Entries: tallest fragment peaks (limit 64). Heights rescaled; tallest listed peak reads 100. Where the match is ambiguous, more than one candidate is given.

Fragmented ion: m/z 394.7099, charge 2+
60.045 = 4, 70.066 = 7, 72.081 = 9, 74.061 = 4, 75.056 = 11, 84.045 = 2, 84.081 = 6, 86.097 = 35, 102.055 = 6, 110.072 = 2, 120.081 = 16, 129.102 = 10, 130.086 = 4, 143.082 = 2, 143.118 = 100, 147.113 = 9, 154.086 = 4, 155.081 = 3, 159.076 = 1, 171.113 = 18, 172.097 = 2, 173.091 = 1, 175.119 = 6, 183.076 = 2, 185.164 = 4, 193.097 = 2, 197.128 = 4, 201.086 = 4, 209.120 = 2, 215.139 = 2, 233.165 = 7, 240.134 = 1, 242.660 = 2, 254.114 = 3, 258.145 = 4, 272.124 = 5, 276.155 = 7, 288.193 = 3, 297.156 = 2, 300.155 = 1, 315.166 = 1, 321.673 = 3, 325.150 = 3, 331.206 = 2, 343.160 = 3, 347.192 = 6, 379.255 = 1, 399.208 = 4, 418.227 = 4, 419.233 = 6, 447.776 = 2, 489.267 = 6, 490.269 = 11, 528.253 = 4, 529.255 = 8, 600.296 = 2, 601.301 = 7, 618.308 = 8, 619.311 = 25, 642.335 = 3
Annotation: 84.05 is E-H2O immonium; 84.08 is K-NH3 immonium; 86.10 is L/I immonium; 102.06 is E immonium; 129.10 is y(1)-H2O; 130.09 is y(1)-NH3; 143.08 is int. AA; 143.12 is a(2); 147.11 is y(1); 171.11 is b(2); 173.09 is int. EA-CO; 183.08 is int. EA-H2O; 201.09 is int. EA; 254.11 is int. EAA-H2O; 258.15 is y(2)-H2O; 272.12 is int. EAA; 276.16 is y(2); 300.16 is b(3); 343.16 is int. EAAA; 347.19 is y(3); 418.23 is y(4); 489.27 is y(5); 600.30 is y(6)-H2O; 618.31 is y(6)
Call: GIEAAAEK - 99%
Mass error: -3.0 ppm
Intensity explained: 58%
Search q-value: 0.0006
From protein: Chaperonin GroEL (groEL, A0A9R0U687)
Position in protein: 118-125
Organism: Amycolatopsis mediterranei
Order not fixed by the main ion series: G1-I2

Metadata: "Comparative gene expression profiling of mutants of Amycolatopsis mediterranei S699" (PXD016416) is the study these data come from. Species sampled: Amycolatopsis mediterranei S699. Experimental condition: material: cells. The peptides come from proteins digested with trypsin. The experiment used Q Exactive as its mass spectrometer.